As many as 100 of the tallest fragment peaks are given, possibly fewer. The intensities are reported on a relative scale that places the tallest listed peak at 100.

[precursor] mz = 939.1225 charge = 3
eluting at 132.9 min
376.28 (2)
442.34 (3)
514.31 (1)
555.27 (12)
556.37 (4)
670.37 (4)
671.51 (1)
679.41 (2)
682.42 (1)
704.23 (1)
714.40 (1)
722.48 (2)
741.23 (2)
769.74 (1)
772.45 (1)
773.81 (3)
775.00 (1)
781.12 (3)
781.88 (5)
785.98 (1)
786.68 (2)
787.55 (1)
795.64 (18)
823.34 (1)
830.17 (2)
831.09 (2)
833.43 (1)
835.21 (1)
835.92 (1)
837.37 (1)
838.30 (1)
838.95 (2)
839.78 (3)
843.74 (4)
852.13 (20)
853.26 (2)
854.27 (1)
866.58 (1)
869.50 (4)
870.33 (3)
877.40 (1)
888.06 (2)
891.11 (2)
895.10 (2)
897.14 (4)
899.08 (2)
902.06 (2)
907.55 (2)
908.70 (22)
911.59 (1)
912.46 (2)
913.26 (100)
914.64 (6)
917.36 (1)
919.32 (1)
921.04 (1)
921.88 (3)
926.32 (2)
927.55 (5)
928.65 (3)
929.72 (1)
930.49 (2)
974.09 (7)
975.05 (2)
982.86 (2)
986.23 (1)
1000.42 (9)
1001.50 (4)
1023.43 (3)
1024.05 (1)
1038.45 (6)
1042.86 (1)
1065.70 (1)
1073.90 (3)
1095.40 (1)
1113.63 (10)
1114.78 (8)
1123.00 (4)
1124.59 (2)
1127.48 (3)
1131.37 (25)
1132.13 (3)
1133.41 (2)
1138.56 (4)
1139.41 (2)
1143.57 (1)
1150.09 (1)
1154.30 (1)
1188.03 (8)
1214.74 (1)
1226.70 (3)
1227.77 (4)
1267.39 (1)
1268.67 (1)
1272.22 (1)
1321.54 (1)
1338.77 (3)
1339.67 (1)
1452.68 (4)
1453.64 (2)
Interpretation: [TMT6plex]-C[Carbamidomethyl]QWGFDDEANHLLMQADLPAVR, probability 99%
Mods: a TMT 6/10/11-plex tag on the N-terminus and carbamidomethylation on C1
Cleavages seen: 11 of 21
From protein: T-complex protein 1 subunit epsilon (PAPYR_797, A0ABQ8UUH6)
Position in protein: 302-323
Organism: Paratrimastix pyriformis
Cleavage: one end was not made by the enzyme
Stretches of unproven order: C1-D6, E8-A9, Q15-A16, P19-R22
Matched peaks: y4 = 442.34, y5 = 555.27, y5 isotope = 556.37, y6 = 670.37, y6 isotope = 671.51, b11^2 = 795.64, y15^2 = 839.78, b12^2 = 852.13, y8 = 869.50, y16^2 = 897.14, b13^2 = 908.70, b14^2 = 974.09, y9 = 1000.42, y9 isotope = 1001.50, b6 = 1023.43, y10 = 1113.63, y10 isotope = 1114.78, b17^2 = 1131.37, b7 = 1138.56, b7 isotope = 1139.41, y11 = 1226.70, b9 = 1338.77, b9 isotope = 1339.67, b10 = 1452.68, b10 isotope = 1453.64

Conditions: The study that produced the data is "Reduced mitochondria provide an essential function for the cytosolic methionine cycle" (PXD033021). The origin of the sample is Paratrimastix pyriformis. The sample: material: cells; tmt channels: differential centrifugation subcellular fractions (LOPIT). The digesting enzyme was trypsin. Measured on Orbitrap Fusion (CID). Fragment m/z values are accurate only to about 0.5.